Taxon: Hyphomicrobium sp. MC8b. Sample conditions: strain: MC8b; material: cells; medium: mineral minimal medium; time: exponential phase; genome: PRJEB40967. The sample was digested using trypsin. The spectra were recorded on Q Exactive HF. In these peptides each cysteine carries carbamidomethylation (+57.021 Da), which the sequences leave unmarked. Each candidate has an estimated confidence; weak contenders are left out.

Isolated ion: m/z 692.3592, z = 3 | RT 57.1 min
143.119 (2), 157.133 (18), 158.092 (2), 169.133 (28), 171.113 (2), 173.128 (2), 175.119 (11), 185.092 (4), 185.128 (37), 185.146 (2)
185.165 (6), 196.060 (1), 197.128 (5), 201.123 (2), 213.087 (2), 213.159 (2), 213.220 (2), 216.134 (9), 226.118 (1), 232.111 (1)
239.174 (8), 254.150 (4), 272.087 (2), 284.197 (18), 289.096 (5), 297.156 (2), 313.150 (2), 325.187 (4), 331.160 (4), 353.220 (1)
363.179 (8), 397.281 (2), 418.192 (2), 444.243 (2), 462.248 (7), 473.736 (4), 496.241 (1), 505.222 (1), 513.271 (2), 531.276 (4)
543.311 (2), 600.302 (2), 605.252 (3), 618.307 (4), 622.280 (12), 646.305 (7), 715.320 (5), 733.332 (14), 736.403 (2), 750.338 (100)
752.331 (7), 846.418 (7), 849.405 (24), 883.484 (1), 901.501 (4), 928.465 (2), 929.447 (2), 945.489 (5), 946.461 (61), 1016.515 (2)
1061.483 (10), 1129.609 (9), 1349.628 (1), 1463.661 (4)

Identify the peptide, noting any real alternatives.
IAVISKDSSIDPVGACVGMR - secure

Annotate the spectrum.
int(AV-28) at 143.119, a2 at 157.133, y1-17 at 158.092, int(PV-28) at 169.133, int(AV) at 171.113, int(IS-28) at 173.128, y1 at 175.119, int(DP-28) at 185.092, b2 at 185.128, int(VI-28) at 185.165, int(PV) at 197.128, int(IS) at 201.123, int(DP) at 213.087, int(VI) at 213.159, int(SK) at 216.134, int(PVG) at 254.150, b3 at 284.197, int(GAC) at 289.096, int(SKD-18) at 313.150, int(PVGA) at 325.187, int(SKD) at 331.160, y3 at 363.179, b4 at 397.281, int(SKDS) at 418.192, int(ISKD) at 444.243, y4 at 462.248, y9^2 at 473.736, y5-17 at 605.252, y5 at 622.280, y7 at 750.338, y8 at 849.405, b9-18 at 883.484, b9 at 901.501, y9 at 946.461, y10 at 1061.483, b11 at 1129.609, y14 at 1463.661

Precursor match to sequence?
The deviation from the calculated m/z of 692.3590 is +0.3 ppm.